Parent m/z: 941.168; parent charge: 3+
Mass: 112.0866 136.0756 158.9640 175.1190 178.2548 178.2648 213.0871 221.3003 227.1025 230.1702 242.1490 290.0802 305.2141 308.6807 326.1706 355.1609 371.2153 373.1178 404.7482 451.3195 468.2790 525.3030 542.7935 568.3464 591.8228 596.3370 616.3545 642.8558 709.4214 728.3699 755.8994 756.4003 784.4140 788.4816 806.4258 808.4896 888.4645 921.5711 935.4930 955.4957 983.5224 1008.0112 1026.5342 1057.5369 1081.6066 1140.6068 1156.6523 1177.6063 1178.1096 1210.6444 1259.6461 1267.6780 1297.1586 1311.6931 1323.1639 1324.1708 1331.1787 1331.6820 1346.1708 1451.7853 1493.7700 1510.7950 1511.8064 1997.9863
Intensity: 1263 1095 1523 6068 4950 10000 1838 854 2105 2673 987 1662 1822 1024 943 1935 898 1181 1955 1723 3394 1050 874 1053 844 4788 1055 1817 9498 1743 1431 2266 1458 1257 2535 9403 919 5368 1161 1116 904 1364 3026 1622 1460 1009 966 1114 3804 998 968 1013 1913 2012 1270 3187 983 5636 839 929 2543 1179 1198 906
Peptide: [+304.2071]-YGALVIC[+57.0215]ETPEQIANLEEVGRR, probability 99%
Modified residues: a TMTpro tag on the N-terminus and carbamidomethylation on C7; Formula: C116[13C]7H202N32[15N]2O39S; Calculated mass: 2820.4765 Da; Matched intensity: 58%; Bonds covered: 13 of 21; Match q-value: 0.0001; Measured neutral mass: 2820.482 Da; Stretches of unproven order: P10-E11, I13-E17, E18-R21
Peak annotations:
* 112.0866 = immonium R-NH3
* 136.0756 = immonium Y
* 175.1190 = y1
* 227.1025 = PE internal
* 242.1490 = QI internal
* 290.0802 = C[+57.0215]E internal
* 305.2141 = intact tag
* 308.6807 = y5^2
* 355.1609 = PEQ internal
* 371.2153 = y3-NH3
* 468.2790 = b1
* 525.3030 = b2
* 568.3464 = a3
* 596.3370 = b3
* 616.3545 = y5
* 642.8558 = y11^2
* 709.4214 = b4
* 728.3699 = y6-NH3
* 755.8994 = y13^2
* 756.4003 = y13^2 13C
* 806.4258 = y14^2
* 808.4896 = b5
* 921.5711 = b6
* 935.4930 = parent-NH3^3
* 955.4957 = y8-NH3
* 1026.5342 = y9-NH3
* 1081.6066 = b7
* 1156.6523 = y10
* 1177.6063 = y21^2
* 1210.6444 = b8
* 1267.6780 = y11-NH3
* 1311.6931 = b9
* 1493.7700 = y13-NH3
* 1510.7950 = y13
* 1511.8064 = y13 13C

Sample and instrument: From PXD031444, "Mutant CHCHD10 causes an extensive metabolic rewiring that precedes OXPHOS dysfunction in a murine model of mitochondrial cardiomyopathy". The sample was obtained from Mus musculus. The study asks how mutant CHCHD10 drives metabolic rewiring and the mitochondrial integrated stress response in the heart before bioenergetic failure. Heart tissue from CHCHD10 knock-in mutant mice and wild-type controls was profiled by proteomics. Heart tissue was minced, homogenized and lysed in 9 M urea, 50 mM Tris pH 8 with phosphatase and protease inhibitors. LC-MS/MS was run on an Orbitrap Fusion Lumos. Cleaved with trypsin. Instrument: Orbitrap Fusion Lumos (fragmentation by HCD).